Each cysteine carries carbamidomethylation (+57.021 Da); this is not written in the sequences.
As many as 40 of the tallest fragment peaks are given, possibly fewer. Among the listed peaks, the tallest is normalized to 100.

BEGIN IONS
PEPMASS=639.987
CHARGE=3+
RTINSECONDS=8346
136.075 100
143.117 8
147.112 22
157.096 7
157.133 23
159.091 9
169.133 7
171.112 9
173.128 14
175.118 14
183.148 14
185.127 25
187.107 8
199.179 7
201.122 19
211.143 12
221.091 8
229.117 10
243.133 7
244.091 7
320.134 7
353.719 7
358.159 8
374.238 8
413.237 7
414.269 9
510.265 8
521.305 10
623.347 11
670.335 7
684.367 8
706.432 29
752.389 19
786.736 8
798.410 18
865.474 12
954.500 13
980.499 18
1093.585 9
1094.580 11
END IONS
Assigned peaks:
| m/z | ion |
|---|---|
| 147.112 | y1 +K |
| 374.238 | y3 +NI |
| 521.305 | y4 +F |
| 684.367 | y5 +Y |
| 798.410 | y6 +N |
| 954.500 | y8 +GV |
| 185.127 | b2 +IA |
| 670.335 | b6 |
| 157.133 | a2 |
| 157.096 | internal-GV |
| 201.122 | internal-DL-CO |
| 221.091 | internal-YG |
| 229.117 | internal-DL |
| 243.133 | internal-LE |
| 244.091 | internal-QD |
| 358.159 | internal-DLE |
| 136.075 | immonium Y |
Peptide: IAQDLEMYGVNYFNIK
Match confidence: firm, 99%
Next best: none close
Modifications: none; Elemental formula: C88H132N20O26S; Backbone bonds with an ion: 8 of 15; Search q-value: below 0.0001; Measured neutral mass: 1916.939 Da

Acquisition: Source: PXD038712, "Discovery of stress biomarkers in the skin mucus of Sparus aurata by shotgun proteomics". Origin (species): Sparus aurata. The sample: material: skin mucus; treatment: hypoxia. The peptides result from digestion with trypsin. For these measurements the instrument was Q Exactive.